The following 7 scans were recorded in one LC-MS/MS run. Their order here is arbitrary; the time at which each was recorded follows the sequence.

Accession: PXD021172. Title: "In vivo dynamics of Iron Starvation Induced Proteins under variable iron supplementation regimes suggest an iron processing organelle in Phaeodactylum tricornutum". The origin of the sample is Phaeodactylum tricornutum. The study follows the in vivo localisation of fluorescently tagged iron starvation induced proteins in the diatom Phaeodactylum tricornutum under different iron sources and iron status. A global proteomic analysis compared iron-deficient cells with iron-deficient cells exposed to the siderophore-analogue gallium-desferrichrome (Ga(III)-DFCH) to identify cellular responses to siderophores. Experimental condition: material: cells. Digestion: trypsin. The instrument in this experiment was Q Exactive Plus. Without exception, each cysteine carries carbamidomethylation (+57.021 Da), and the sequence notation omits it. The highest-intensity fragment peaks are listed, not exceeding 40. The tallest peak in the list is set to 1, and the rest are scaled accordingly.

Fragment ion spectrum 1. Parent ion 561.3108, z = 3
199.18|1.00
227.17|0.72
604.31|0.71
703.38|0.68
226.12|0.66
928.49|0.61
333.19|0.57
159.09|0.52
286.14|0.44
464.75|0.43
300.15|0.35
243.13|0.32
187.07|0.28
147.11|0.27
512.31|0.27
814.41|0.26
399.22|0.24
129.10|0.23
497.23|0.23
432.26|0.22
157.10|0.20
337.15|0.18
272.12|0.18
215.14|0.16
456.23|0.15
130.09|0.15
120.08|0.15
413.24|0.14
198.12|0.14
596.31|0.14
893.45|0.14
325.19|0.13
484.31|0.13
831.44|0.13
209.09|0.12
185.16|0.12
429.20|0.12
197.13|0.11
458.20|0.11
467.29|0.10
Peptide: LLVGEIEPQVGDVWK (confident)
Assigned peaks:
199.18|1.00 a2
227.17|0.72 b2
604.31|0.71 y5
703.38|0.68 y6
226.12|0.66 int. PQ
928.49|0.61 y8
333.19|0.57 y2
159.09|0.52 immonium W
286.14|0.44 int. VGE
464.75|0.43 y8^2+
300.15|0.35 int. GEI
243.13|0.32 int. EI
187.07|0.28 int. GE
147.11|0.27 y1
512.31|0.27 b5
814.41|0.26 y7-NH3
399.22|0.24 int. LVGE
129.10|0.23 y1-H2O
497.23|0.23 int. PQVGD
432.26|0.22 y3
157.10|0.20 int. VG
337.15|0.18 none
272.12|0.18 int. VGD
215.14|0.16 int. EI-CO
456.23|0.15 y8-NH3^2+
130.09|0.15 y1-NH3
120.08|0.15 none
413.24|0.14 none
198.12|0.14 int. PQ-CO
596.31|0.14 none
893.45|0.14 none
325.19|0.13 int. PQV
484.31|0.13 a5
831.44|0.13 y7
209.09|0.12 none
185.16|0.12 none
429.20|0.12 int. GEIE
197.13|0.11 none
458.20|0.11 int. GDVW
467.29|0.10 none
RT (min): 65.5

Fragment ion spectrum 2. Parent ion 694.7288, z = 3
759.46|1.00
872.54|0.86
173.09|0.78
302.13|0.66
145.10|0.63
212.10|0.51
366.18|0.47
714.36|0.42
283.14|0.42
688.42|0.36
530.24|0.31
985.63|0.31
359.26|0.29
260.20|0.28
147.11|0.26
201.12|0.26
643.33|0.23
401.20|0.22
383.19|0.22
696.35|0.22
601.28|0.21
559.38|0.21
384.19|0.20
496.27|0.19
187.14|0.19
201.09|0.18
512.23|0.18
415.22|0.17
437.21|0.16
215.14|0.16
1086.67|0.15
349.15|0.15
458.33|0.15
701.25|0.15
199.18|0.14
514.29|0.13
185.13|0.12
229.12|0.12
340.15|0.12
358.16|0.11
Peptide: TAELDIAPNATLLAETVVLK (confident)
Assigned peaks:
759.46|1.00 y7
872.54|0.86 y8
173.09|0.78 b2
302.13|0.66 b3
145.10|0.63 a2
212.10|0.51 int. PN
366.18|0.47 none
714.36|0.42 b7
283.14|0.42 int. APN
688.42|0.36 y6
530.24|0.31 b5
985.63|0.31 y9
359.26|0.29 y3
260.20|0.28 y2
147.11|0.26 y1
201.12|0.26 int. TV
643.33|0.23 b6
401.20|0.22 int. AETV
383.19|0.22 none
696.35|0.22 b7-H2O
601.28|0.21 none
559.38|0.21 y5
384.19|0.20 int. PNAT
496.27|0.19 none
187.14|0.19 int. TL-CO
201.09|0.18 int. AE
512.23|0.18 b5-H2O
415.22|0.17 b4
437.21|0.16 none
215.14|0.16 int. TL
1086.67|0.15 y10
349.15|0.15 none
458.33|0.15 y4
701.25|0.15 none
199.18|0.14 none
514.29|0.13 none
185.13|0.12 int. IA
229.12|0.12 int. LD
340.15|0.12 int. ELD-H2O
358.16|0.11 int. ELD
RT (min): 77.9

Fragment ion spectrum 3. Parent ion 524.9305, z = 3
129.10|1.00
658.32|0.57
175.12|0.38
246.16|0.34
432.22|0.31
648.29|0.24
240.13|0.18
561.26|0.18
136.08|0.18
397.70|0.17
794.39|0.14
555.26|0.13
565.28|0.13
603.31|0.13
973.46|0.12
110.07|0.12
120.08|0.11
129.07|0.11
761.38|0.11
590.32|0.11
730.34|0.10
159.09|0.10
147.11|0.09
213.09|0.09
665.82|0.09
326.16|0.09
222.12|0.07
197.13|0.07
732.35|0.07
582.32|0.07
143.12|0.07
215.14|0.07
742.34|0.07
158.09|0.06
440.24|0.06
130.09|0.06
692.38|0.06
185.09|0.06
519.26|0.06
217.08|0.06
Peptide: EKWRPDLSEGEAR (confident)
Assigned peaks:
129.10|1.00 none
658.32|0.57 y11^2+
175.12|0.38 y1
246.16|0.34 y2
432.22|0.31 y4
648.29|0.24 y6
240.13|0.18 b2-H2O
561.26|0.18 y5
136.08|0.18 none
397.70|0.17 b6-H2O^2+
794.39|0.14 b6-H2O
555.26|0.13 int. WRPD
565.28|0.13 y10^2+
603.31|0.13 none
973.46|0.12 y9
110.07|0.12 none
120.08|0.11 none
129.07|0.11 none
761.38|0.11 y7
590.32|0.11 none
730.34|0.10 none
159.09|0.10 immonium W
147.11|0.09 none
213.09|0.09 int. PD
665.82|0.09 none
326.16|0.09 none
222.12|0.07 none
197.13|0.07 none
732.35|0.07 none
582.32|0.07 b4-H2O
143.12|0.07 none
215.14|0.07 none
742.34|0.07 none
158.09|0.06 y1-NH3
440.24|0.06 none
130.09|0.06 none
692.38|0.06 none
185.09|0.06 int. PD-CO
519.26|0.06 prec-NH3^3+
217.08|0.06 int. SE
RT (min): 23.0

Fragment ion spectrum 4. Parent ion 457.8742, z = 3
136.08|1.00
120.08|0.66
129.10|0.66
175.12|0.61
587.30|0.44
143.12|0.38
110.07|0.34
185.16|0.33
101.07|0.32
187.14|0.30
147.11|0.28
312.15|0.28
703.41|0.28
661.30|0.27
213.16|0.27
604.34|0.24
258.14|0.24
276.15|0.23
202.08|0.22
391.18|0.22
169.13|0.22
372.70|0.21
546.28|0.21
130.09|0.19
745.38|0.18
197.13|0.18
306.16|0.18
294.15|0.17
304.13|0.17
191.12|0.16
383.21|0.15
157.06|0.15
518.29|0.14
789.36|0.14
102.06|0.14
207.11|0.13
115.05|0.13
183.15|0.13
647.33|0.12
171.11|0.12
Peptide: SNFAYQDYAHR (confident)
Assigned peaks:
136.08|1.00 immonium Y
120.08|0.66 immonium F
129.10|0.66 none
175.12|0.61 y1
587.30|0.44 none
143.12|0.38 none
110.07|0.34 immonium H
185.16|0.33 none
101.07|0.32 immonium Q
187.14|0.30 none
147.11|0.28 none
312.15|0.28 none
703.41|0.28 none
661.30|0.27 y5
213.16|0.27 none
604.34|0.24 none
258.14|0.24 none
276.15|0.23 none
202.08|0.22 b2
391.18|0.22 none
169.13|0.22 none
372.70|0.21 none
546.28|0.21 y4
130.09|0.19 none
745.38|0.18 none
197.13|0.18 none
306.16|0.18 none
294.15|0.17 none
304.13|0.17 none
191.12|0.16 none
383.21|0.15 y3
157.06|0.15 none
518.29|0.14 none
789.36|0.14 y6
102.06|0.14 none
207.11|0.13 none
115.05|0.13 none
183.15|0.13 none
647.33|0.12 none
171.11|0.12 none
RT (min): 26.7

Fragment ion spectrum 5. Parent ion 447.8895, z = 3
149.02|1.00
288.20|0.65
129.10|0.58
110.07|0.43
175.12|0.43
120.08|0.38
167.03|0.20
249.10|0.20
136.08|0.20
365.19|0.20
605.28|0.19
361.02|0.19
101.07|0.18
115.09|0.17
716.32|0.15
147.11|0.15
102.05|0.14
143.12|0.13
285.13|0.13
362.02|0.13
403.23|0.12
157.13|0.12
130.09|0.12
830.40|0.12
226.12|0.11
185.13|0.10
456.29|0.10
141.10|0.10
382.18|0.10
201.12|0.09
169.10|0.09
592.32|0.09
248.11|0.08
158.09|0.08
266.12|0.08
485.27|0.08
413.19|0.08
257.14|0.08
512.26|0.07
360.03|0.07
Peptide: VQHFPQSDDLR (confident)
Assigned peaks:
149.02|1.00 none
288.20|0.65 y2
129.10|0.58 none
110.07|0.43 immonium H
175.12|0.43 y1
120.08|0.38 immonium F
167.03|0.20 none
249.10|0.20 none
136.08|0.20 none
365.19|0.20 b3
605.28|0.19 y5
361.02|0.19 none
101.07|0.18 immonium Q
115.09|0.17 none
716.32|0.15 y6-NH3
147.11|0.15 none
102.05|0.14 none
143.12|0.13 none
285.13|0.13 none
362.02|0.13 none
403.23|0.12 y3
157.13|0.12 none
130.09|0.12 none
830.40|0.12 y7
226.12|0.11 none
185.13|0.10 none
456.29|0.10 none
141.10|0.10 none
382.18|0.10 none
201.12|0.09 none
169.10|0.09 none
592.32|0.09 none
248.11|0.08 none
158.09|0.08 y1-NH3
266.12|0.08 none
485.27|0.08 none
413.19|0.08 int. QHF
257.14|0.08 none
512.26|0.07 b4
360.03|0.07 none
RT (min): 23.1

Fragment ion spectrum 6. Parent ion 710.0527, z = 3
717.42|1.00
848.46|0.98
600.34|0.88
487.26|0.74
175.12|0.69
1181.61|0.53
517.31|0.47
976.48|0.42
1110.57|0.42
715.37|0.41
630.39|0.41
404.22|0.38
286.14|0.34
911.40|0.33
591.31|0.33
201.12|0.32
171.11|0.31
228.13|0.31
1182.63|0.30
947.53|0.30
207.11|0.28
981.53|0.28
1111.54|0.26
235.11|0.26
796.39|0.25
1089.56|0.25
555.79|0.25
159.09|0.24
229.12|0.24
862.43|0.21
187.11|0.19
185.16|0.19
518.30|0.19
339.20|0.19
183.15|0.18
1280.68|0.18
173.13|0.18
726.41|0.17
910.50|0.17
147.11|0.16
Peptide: LDILRDPSAEAVMSLLTQR (confident)
Assigned peaks:
717.42|1.00 y6
848.46|0.98 y7
600.34|0.88 none
487.26|0.74 none
175.12|0.69 y1
1181.61|0.53 b11
517.31|0.47 y4
976.48|0.42 none
1110.57|0.42 b10
715.37|0.41 none
630.39|0.41 y5
404.22|0.38 y3
286.14|0.34 none
911.40|0.33 none
591.31|0.33 b11^2+
201.12|0.32 a2
171.11|0.31 int. AV
228.13|0.31 none
1182.63|0.30 none
947.53|0.30 y8
207.11|0.28 none
981.53|0.28 b9
1111.54|0.26 none
235.11|0.26 none
796.39|0.25 none
1089.56|0.25 none
555.79|0.25 b10^2+
159.09|0.24 none
229.12|0.24 b2
862.43|0.21 none
187.11|0.19 none
185.16|0.19 none
518.30|0.19 none
339.20|0.19 none
183.15|0.18 none
1280.68|0.18 b12
173.13|0.18 none
726.41|0.17 b6
910.50|0.17 b8
147.11|0.16 none
RT (min): 78.5

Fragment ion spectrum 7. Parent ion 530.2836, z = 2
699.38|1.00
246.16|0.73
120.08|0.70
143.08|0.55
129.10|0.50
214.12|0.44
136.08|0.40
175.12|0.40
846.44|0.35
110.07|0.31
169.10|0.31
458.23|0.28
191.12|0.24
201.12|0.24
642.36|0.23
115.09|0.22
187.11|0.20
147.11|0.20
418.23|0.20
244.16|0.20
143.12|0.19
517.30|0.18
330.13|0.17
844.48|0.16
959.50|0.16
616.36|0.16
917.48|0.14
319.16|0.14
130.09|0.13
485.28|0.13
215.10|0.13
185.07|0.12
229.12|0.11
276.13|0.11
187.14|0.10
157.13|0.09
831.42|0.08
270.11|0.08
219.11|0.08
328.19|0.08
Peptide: AAAFGLAPDAR (confident)
Assigned peaks:
699.38|1.00 b8
246.16|0.73 y2
120.08|0.70 immonium F
143.08|0.55 b2
129.10|0.50 none
214.12|0.44 b3
136.08|0.40 none
175.12|0.40 y1
846.44|0.35 y8
110.07|0.31 none
169.10|0.31 int. AP
458.23|0.28 y4
191.12|0.24 int. AF-CO
201.12|0.24 none
642.36|0.23 y6
115.09|0.22 a2
187.11|0.20 none
147.11|0.20 none
418.23|0.20 none
244.16|0.20 none
143.12|0.19 none
517.30|0.18 none
330.13|0.17 none
844.48|0.16 none
959.50|0.16 none
616.36|0.16 none
917.48|0.14 y9
319.16|0.14 none
130.09|0.13 none
485.28|0.13 none
215.10|0.13 none
185.07|0.12 none
229.12|0.11 none
276.13|0.11 int. AFG
187.14|0.10 none
157.13|0.09 none
831.42|0.08 none
270.11|0.08 none
219.11|0.08 int. AF
328.19|0.08 none
RT (min): 37.2